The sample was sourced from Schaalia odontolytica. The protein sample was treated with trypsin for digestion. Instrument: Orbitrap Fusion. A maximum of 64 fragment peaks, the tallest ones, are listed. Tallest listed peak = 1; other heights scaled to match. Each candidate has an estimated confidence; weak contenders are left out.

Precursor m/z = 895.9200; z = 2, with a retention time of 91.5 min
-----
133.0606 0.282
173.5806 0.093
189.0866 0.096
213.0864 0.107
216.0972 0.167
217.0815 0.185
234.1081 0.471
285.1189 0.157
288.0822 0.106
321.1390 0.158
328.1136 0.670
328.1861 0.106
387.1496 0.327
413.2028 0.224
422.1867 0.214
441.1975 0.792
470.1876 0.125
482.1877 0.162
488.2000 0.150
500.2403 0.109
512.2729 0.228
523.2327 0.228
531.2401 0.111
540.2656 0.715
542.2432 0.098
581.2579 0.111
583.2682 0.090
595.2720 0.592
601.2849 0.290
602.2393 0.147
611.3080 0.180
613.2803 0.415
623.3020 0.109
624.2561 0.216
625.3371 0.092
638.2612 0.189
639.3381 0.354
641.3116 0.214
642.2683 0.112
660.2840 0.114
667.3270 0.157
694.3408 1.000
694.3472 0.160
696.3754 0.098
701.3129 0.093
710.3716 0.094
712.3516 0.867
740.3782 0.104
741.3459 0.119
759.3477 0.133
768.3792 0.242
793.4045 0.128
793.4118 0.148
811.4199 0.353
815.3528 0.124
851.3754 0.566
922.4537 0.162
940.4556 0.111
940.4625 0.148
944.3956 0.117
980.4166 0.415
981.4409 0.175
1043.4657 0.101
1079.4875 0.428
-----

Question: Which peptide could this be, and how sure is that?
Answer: ATPDDLVVEGGVDTTSTN 0.99

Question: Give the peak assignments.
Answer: {"y1": 133.0606, "internal-TS": 189.0866, "internal-PD": 213.0864, "y2-H2O": 216.0972, "y2-NH3": 217.0815, "y2": 234.1081, "y3": 321.1390, "internal-PDD": 328.1136, "internal-DLV": 328.1861, "y4": 422.1867, "internal-PDDL": 441.1975, "b5-H2O": 482.1877, "y5": 523.2327, "internal-PDDLV": 540.2656, "b6-H2O": 595.2720, "b6": 613.2803, "y6": 638.2612, "internal-PDDLVV": 639.3381, "b7-H2O": 694.3408, "b7": 712.3516, "b8-H2O": 793.4118, "b8": 811.4199, "y9": 851.3754, "b9-H2O": 922.4537, "b9": 940.4625, "y10": 980.4166, "y11": 1079.4875}